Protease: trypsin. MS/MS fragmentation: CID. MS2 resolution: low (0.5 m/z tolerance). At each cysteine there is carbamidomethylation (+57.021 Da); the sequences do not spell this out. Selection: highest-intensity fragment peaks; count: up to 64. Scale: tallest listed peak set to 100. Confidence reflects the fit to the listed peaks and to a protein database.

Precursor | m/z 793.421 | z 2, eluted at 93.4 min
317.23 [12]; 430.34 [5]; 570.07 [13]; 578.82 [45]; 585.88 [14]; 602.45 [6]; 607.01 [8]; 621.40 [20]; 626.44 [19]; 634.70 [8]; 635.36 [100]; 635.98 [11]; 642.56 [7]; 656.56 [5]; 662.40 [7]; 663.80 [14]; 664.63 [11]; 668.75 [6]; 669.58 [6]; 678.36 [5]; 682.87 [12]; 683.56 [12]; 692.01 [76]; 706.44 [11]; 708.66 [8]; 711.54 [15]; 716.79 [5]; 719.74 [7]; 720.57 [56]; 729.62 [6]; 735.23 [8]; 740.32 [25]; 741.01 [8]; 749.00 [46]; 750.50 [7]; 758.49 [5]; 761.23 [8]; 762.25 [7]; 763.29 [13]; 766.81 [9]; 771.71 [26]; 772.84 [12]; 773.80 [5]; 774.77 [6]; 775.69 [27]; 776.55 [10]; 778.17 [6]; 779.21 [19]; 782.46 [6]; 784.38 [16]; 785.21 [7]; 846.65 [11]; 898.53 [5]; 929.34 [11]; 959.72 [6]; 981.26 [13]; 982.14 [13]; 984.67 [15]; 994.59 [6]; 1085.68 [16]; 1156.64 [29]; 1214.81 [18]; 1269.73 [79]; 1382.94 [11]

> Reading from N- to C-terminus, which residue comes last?
That is alanine (A).

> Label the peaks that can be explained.
317.23 is y4+; 430.34 is y5+; 578.82 is b11++; 602.45 is y7+; 635.36 is b12++; 692.01 is b13++; 708.66 is y14++; 720.57 is b14++; 740.32 is b7+; 749.00 is b15++ or y15-H2O++; 784.38 is parent-H2O++; 846.65 is y9+; 984.67 is b9+ or y10-H2O+; 1085.68 is b10+; 1156.64 is b11+; 1214.81 is y12+; 1269.73 is b12+; 1382.94 is b13+

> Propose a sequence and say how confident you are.
- AVSNPDRPFTAIIGGA (near certain)